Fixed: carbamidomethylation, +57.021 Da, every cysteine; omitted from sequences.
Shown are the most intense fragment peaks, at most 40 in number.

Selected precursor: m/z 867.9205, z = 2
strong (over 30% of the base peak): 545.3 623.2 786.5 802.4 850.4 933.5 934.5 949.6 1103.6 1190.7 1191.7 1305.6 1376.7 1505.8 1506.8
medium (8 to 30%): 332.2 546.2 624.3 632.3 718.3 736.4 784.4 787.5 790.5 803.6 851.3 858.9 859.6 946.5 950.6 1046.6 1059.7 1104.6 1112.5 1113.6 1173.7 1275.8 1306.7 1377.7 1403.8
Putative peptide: TKEADSGIFYYQNAK
Posterior probability: 99%
Competing matches: -
Mods: none; Chemical formula: C78H115N19O26; Monoisotopic mass: 1733.8261 Da; Bonds covered: 10 of 14; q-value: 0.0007; Precursor neutral mass: 1733.826 Da
Fragment matches:
332.2	y3
545.3	b5
546.2	b5 isotope
623.2	y5
624.3	y5 isotope
632.3	b6
784.4	b8-H2O
786.5	y6
787.5	y6 isotope
802.4	b8
803.6	b8 isotope
858.9	precursor-H2O++
933.5	y7
934.5	y7 isotope
949.6	b9
950.6	b9 isotope
1046.6	y8
1103.6	y9
1104.6	y9 isotope
1112.5	b10
1113.6	b10 isotope
1190.7	y10
1191.7	y10 isotope
1305.6	y11
1306.7	y11 isotope
1376.7	y12
1377.7	y12 isotope
1403.8	b12
1505.8	y13
1506.8	y13 isotope

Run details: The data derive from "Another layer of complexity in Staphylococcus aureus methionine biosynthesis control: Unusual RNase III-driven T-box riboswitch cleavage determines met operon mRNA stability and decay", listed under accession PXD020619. Taxonomy: Staphylococcus aureus subsp. aureus str. Newman. Sample conditions: strain: Newman; material: cells; medium: chemically defined medium without methionine; treatment: methionine addition after methionine deprivation; dose: 10 mM methionine. The digesting enzyme was trypsin. Fragment m/z values are accurate only to about 0.5.